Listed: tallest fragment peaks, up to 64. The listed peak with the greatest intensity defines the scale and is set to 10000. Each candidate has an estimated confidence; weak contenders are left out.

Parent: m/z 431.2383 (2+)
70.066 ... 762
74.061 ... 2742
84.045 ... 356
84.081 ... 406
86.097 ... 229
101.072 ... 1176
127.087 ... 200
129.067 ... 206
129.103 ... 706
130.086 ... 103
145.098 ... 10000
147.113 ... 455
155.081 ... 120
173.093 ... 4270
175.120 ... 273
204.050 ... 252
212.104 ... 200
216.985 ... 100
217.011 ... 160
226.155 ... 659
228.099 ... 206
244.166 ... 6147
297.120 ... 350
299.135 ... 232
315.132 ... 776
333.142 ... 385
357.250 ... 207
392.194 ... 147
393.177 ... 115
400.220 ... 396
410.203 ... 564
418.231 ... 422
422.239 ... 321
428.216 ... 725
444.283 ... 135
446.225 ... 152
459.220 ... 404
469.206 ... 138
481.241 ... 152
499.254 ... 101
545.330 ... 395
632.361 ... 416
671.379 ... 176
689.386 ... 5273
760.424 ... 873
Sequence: TAGSTSIPK (very strong, 99%)
Modified residues: none
Mass error: +2.0 ppm
Intensity explained: 86%
Taxon: Homo sapiens
Measured neutral mass: 860.462 Da
Stretches of unproven order: none
Fragment ions: 70.066 immonium P; 74.061 a1; 84.081 immonium K-NH3; 86.097 immonium L/I; 101.072 internal AG-CO; 129.067 internal AG; 129.103 y1-H2O; 130.086 y1-NH3; 145.098 a2; 147.113 y1; 155.081 b2-H2O; 173.093 b2; 212.104 b3-H2O; 226.155 y2-H2O; 244.166 y2; 299.135 b4-H2O; 333.142 internal GSTS; 357.250 y3; 422.239 p-H2O++; 444.283 y4; 545.330 y5; 632.361 y6; 671.379 y7-H2O; 689.386 y7; 760.424 y8

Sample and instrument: Organism of origin: Homo sapiens. Sample details: extract: MHC class I immunoprecipitated peptides. Was there a digestion step? No, the peptides were measured without protease treatment. Recorded on orbitrap.